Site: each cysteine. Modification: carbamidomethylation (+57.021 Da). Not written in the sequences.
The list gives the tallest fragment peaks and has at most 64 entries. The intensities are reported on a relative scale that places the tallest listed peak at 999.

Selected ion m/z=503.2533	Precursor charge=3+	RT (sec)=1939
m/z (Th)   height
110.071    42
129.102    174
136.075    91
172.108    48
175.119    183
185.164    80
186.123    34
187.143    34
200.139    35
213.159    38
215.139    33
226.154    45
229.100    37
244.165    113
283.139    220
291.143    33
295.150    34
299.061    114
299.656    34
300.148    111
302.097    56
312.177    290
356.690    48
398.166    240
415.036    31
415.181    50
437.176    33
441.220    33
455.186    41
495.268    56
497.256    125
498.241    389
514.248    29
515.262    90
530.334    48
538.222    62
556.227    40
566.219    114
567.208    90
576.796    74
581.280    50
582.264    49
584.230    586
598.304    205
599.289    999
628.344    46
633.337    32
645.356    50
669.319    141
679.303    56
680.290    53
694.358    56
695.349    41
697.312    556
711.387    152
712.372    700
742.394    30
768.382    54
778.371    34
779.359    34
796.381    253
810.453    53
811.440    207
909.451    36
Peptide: PGQDGEIVITGQ[Deamidated]HR
Match confidence: near certain
Calculated monoisotopic mass: 1506.7427 Da; Matched intensity: 76%; Taxon: Homo sapiens; Residues the ladder does not order: P1-Q3
Explained peaks: 175.119: y1, 312.177: y2, 441.220: y3, 498.241: y4, 599.289: y5, 300.148: y5++, 712.372: y6, 356.690: y6++, 811.440: y7, 283.139: b3, 398.166: b4, 455.186: b5, 584.230: b6, 697.312: b7, 796.381: b8, 295.150: y2-NH3, 581.280: y5-H2O, 582.264: y5-NH3, 291.143: y5-H2O++, 694.358: y6-H2O, 695.349: y6-NH3, 437.176: b5-H2O, 566.219: b6-H2O, 567.208: b6-NH3, 679.303: b7-H2O, 680.290: b7-NH3, 778.371: b8-H2O, 779.359: b8-NH3, 669.319: a7, 768.382: a8, 185.164: internal IV-CO, 187.143: internal IT-CO, 213.159: internal IV, 215.139: internal IT, 302.097: internal DGE, 415.181: internal DGEI, 110.071: imm. H

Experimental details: Taxon: Homo sapiens. Digestion protease: trypsin. The data were collected using HCD fragmentation.